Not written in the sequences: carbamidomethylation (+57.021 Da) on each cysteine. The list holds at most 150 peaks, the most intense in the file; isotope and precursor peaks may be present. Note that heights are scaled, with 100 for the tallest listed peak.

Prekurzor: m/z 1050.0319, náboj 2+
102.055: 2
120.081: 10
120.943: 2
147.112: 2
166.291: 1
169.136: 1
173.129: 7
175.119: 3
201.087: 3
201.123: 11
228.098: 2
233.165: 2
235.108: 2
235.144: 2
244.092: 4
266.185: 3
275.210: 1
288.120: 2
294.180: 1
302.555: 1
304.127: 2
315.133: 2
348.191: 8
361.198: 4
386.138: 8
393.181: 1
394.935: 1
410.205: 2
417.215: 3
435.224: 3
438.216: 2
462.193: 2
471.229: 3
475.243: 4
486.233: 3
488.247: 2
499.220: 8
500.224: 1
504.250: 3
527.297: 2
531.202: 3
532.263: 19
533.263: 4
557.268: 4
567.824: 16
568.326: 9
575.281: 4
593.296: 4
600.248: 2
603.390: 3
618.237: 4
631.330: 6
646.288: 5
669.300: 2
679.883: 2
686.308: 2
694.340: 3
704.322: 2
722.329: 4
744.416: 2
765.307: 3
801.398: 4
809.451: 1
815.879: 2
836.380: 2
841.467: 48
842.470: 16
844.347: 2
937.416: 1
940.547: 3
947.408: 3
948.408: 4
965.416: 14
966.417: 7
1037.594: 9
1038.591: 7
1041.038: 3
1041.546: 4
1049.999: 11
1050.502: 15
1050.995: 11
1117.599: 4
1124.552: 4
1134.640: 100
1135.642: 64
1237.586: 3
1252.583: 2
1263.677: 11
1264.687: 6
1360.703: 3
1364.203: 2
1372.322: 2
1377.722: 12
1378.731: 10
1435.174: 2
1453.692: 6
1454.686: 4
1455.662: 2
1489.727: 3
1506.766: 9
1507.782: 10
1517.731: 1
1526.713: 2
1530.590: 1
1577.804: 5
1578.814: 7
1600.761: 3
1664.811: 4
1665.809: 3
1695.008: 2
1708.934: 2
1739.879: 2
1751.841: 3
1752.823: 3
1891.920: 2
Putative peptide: SLFSSAENEPPVPLVGNWR
Confidence: very high
Mods: none
Elemental formula: C95H143N25O29
Explained intensity: 73%
Cleavages seen: 17 of 18
Protein's organism: Mus musculus
Order not shown by the fragments: S1-L2
Assignments:
102.055: E immonium
120.081: F immonium
173.129: a2
175.119: y1
201.087: internal AE
201.123: b2
235.108: internal FS
244.092: internal EN
288.120: internal SAE
294.180: internal PPV
348.191: b3
361.198: y2
417.215: b4-H2O
435.224: b4
475.243: y3
504.250: b5-H2O
532.263: y4
533.263: y4 M+1
567.824: y10++
568.326: y10++ M+1
575.281: b6-H2O
593.296: b6
603.390: internal PPVPLV
631.330: y5
694.340: a7
704.322: b7-H2O
722.329: b7
744.416: y6
836.380: b8
841.467: y7
842.470: y7 M+1
940.547: y8
947.408: b9-H2O
948.408: b9-NH3
965.416: b9
966.417: b9 M+1
1037.594: y9
1038.591: y9 M+1
1041.038: precursor-H2O++
1041.546: precursor-H2O++ M+1
1117.599: y10-NH3
1134.640: y10
1135.642: y10 M+1
1263.677: y11
1264.687: y11 M+1
1360.703: y12-NH3
1377.722: y12
1378.731: y12 M+1
1489.727: y13-NH3
1506.766: y13
1507.782: y13 M+1
1577.804: y14
1578.814: y14 M+1

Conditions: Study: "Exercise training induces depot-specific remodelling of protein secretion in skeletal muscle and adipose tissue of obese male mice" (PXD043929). The sample is from Mus musculus. Conditions of this sample: material: visceral (epididymal) adipose tissue explant secretome; treatment: exercise training; health: obese; medium: EX-CELL 325 PF CHO serum-free medium. Digestion protease: trypsin.